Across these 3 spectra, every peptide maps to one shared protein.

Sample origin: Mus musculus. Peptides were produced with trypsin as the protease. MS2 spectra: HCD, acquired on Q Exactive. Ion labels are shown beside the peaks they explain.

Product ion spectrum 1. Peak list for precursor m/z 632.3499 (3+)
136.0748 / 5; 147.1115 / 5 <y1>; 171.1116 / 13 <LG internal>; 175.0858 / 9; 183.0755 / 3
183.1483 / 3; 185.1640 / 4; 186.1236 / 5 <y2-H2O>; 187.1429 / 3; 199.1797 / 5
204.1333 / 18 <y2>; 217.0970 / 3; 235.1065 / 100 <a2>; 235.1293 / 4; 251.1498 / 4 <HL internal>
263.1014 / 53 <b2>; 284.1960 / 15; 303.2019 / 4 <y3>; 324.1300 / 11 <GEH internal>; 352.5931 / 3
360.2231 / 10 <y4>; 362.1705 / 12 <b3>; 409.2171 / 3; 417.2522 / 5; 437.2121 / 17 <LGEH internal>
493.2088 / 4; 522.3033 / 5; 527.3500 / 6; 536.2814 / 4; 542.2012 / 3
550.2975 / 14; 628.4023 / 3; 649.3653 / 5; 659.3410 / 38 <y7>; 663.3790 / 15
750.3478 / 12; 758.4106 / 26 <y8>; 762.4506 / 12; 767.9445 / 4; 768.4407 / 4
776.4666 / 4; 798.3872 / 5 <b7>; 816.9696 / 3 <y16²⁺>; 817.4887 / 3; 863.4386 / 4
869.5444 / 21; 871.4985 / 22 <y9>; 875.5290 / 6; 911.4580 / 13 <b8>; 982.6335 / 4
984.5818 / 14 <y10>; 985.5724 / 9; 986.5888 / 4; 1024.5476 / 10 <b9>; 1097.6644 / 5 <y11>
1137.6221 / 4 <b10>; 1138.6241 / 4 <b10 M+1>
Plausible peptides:
1) DFVLGEHLLLVGNQGVGK, near certain

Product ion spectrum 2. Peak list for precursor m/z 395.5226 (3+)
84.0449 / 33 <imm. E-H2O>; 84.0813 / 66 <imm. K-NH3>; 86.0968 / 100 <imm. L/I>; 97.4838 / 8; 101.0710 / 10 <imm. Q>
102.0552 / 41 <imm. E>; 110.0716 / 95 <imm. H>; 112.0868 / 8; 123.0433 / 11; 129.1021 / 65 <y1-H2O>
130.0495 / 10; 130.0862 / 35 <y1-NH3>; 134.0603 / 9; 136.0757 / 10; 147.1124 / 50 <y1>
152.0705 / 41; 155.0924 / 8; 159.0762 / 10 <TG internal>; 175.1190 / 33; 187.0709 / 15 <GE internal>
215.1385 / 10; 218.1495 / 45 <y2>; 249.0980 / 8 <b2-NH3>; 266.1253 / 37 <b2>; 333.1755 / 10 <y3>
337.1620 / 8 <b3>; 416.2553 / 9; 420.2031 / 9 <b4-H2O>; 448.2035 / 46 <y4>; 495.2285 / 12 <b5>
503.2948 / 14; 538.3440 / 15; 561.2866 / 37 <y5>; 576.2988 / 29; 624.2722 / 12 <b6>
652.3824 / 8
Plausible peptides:
1) HQATGELDDAK, near certain

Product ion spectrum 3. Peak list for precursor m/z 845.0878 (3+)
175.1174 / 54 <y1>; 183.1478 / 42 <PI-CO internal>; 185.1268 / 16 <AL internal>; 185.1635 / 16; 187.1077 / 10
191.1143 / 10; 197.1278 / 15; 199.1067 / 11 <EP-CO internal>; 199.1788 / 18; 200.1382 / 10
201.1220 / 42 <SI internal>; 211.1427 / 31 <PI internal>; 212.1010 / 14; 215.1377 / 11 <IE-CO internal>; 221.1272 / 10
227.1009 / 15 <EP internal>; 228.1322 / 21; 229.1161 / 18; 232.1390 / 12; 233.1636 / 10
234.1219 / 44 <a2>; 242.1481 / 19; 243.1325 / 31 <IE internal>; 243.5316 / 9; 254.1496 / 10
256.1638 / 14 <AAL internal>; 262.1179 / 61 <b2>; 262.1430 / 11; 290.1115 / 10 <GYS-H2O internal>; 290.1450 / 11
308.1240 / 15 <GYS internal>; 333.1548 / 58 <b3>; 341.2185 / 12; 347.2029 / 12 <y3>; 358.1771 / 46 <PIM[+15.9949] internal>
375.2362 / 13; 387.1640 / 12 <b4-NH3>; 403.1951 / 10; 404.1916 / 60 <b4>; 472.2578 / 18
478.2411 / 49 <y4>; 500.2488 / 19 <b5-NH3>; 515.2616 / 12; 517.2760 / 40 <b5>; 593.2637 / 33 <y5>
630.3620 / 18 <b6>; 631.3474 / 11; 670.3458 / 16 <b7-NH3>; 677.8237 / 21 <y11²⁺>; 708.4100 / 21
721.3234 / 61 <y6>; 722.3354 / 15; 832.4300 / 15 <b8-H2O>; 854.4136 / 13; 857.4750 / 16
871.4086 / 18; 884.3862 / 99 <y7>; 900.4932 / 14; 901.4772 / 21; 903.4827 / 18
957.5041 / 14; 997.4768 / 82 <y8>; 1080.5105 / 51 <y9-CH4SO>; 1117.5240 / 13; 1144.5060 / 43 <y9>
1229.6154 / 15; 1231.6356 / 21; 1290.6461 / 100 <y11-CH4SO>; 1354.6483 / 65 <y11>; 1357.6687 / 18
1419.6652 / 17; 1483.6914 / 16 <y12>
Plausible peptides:
1) NFAALLGYSIEPIM[+15.9949]LYQDMTAR, near certain

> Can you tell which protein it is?
von Willebrand factor A domain-containing protein 8 (Vwa8, Q8CC88).